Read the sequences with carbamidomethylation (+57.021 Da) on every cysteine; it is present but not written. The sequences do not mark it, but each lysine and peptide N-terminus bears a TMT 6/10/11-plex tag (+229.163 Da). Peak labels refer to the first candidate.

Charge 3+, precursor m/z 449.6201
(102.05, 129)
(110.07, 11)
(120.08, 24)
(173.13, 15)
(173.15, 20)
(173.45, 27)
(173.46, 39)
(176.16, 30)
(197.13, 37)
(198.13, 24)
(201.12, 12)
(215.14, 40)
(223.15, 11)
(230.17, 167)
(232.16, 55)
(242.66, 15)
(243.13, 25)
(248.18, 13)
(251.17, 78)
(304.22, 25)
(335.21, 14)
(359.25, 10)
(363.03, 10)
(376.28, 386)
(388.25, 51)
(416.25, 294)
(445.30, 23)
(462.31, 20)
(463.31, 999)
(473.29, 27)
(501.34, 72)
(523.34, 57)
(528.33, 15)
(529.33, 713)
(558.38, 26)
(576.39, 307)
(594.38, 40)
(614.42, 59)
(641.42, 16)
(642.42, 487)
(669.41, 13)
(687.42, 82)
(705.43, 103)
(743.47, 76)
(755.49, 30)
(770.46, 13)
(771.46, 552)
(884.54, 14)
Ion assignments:
376.28	y1
463.31	y2
232.16	y2++
576.39	y3
705.43	y4
416.25	b1
529.33	b2
642.42	b3
771.46	b4
884.54	b5
359.25	y1-NH3
445.30	y2-H2O
223.15	y2-H2O++
558.38	y3-H2O
687.42	y4-H2O
388.25	a1
501.34	a2
614.42	a3
743.47	a4
173.13	internal LS-CO
201.12	internal LS
215.14	internal LE-CO
243.13	internal LE
102.05	E immonium
230.17	cleaved tag
ID: WLLELSK
Posterior probability: 99%
Not ruled out: none close
Modifications: only the fixed ones
Molecular formula: C59[13C]8H109N11[15N]2O15
Calculated monoisotopic mass: 1345.8375 Da
Error: +0.7 ppm
Intensity explained: 89%
Backbone bonds with an ion: 6 of 6
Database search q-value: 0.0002
Protein's organism: Homo sapiens
Precursor neutral mass: 1345.838 Da

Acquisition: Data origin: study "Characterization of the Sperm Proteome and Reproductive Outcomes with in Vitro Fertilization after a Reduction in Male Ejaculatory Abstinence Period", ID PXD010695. Source organism: Homo sapiens. Conditions of this sample: material: sperm from semen; clinical group: normal. Digest: trypsin. For these measurements the instrument was Orbitrap Fusion and fragmentation was done by HCD.